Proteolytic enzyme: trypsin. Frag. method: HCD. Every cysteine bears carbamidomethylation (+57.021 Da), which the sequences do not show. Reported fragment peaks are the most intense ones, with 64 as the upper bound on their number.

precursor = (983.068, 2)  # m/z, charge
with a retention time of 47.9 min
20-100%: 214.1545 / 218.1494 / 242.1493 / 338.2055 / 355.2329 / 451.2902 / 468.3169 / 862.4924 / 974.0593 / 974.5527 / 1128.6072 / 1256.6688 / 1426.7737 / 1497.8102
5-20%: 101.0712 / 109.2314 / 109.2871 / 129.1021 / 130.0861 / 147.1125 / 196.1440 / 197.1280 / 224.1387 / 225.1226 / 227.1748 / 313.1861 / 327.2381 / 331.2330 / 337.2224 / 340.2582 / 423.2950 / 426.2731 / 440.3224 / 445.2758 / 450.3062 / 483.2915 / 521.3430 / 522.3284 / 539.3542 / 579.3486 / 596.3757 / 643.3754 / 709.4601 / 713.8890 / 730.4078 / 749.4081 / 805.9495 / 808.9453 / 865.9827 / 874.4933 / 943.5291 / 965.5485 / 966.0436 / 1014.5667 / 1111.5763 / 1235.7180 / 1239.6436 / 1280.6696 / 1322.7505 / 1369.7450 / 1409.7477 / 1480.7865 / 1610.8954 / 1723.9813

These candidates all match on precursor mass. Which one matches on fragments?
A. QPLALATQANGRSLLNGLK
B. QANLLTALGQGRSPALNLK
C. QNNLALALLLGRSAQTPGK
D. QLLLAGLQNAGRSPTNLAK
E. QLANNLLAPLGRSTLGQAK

D
Matching b and y ions: 1 for A, 1 for B, 2 for C, 28 for D and 7 for E.

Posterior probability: 99%
Marked peaks: a1 101.0712, y1-H2O 129.1021, y1-NH3 130.0861, y1 147.1125, a2 214.1545, y2 218.1494, b2-H2O 224.1387, b2-NH3 225.1226, internal LL 227.1748, b2 242.1493, a3 327.2381, y3 331.2330, b3-H2O 337.2224, b3-NH3 338.2055, internal LLL 340.2582, b3 355.2329, a4 440.3224, y4 445.2758, b4-H2O 450.3062, b4-NH3 451.2902, b4 468.3169, b5-H2O 521.3430, b5-NH3 522.3284, b5 539.3542, b6-NH3 579.3486, b6 596.3757, y6 643.3754, b7 709.4601, y14++ 713.8890, y7 730.4078, y15++ 749.4081, y16++ 805.9495, b16-H2O++ 808.9453, y17++ 862.4924, b17-NH3++ 865.9827, b17++ 874.4933, y9 943.5291, prec-H2O++ 974.0593, prec-NH3++ 974.5527, y10 1014.5667, y11-NH3 1111.5763, y11 1128.6072, b12 1235.7180, y12-NH3 1239.6436, y12 1256.6688, b13 1322.7505, y13 1369.7450, y14-NH3 1409.7477, y14 1426.7737, y15-NH3 1480.7865, y15 1497.8102, y16 1610.8954, y17 1723.9813